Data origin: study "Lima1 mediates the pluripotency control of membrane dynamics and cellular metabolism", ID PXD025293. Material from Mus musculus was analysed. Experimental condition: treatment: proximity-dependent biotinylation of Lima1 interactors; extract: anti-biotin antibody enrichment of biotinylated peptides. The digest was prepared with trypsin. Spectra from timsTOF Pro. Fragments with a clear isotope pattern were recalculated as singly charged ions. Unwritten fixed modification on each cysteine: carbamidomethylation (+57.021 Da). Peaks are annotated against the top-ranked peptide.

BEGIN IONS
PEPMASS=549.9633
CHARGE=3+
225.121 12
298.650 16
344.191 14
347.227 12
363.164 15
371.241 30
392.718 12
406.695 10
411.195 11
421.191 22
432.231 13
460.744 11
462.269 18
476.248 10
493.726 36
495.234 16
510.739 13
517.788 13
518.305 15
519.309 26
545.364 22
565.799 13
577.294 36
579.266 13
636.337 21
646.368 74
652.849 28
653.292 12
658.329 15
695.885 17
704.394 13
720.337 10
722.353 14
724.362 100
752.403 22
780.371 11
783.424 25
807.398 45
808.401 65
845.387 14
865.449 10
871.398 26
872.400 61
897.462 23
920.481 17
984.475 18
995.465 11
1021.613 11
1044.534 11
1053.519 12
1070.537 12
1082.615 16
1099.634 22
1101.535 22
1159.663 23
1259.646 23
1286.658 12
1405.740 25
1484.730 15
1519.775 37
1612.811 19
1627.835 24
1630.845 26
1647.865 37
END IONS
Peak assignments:
344.191	b(3)
363.164	int NTF
371.241	y(3)
476.248	int NTFL
518.305	y(4)
565.799	b(9)++
646.368	y(5)
652.849	y(10)++
783.424	y(6)
865.449	b(7)
897.462	y(7)
1044.534	y(8)
1259.646	b(10)-H2O
1405.740	y(11)
1519.775	y(12)
1647.865	precursor
Rank 1: KNTFLFNHQFPVR - 99%
Modified residues: none | Elemental formula: C78H114N22O18 | Calculated monoisotopic mass: 1646.8681 Da | Share of listed intensity explained: 28% | Backbone bonds with an ion: 9 of 12 | Protein's organism: Mus musculus | Precursor neutral mass: 1646.868 Da